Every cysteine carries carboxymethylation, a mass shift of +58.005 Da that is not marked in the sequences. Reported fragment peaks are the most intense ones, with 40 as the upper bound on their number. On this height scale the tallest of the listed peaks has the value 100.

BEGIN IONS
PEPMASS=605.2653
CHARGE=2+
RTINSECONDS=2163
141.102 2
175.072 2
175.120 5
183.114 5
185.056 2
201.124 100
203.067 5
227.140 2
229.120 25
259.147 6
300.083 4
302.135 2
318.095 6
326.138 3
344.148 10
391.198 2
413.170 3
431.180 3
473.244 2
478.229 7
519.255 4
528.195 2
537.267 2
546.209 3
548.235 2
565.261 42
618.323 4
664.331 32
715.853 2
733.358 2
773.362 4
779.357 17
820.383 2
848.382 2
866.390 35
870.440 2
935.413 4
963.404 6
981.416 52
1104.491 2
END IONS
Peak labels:
ion	m/z
y1 +R	175.120
y3 +S[Formyl]T	391.198
y4 +S	478.229
y5 +S	565.261
y6 +V	664.331
y7 +D	779.357
y8 +S	866.390
y9 +D	981.416
b2 +DL	229.120
b3 +D	344.148
b4 +S	431.180
b5 +D	546.209
y5-17	548.235
y8-18	848.382
y9-18	963.404
b3-18	326.138
b4-18	413.170
b5-18	528.195
a2	201.124
internal SS	175.072
internal DS-18	185.056
internal DS	203.067
internal DSD-18	300.083
internal SDV	302.135
internal DSD	318.095
Possible sequences:
1) DLDSDVSSS[Formyl]TR	uncertain
2) DLDSDVSSST[Formyl]R	outside chance
Organism: Mytilus edulis
Measured neutral mass: 1208.516 Da

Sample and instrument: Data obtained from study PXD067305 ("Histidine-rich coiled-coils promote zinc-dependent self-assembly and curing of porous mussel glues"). Sample origin: Mytilus edulis. The proteins were cleaved with trypsin. Measurements were performed with Orbitrap Fusion as the instrument.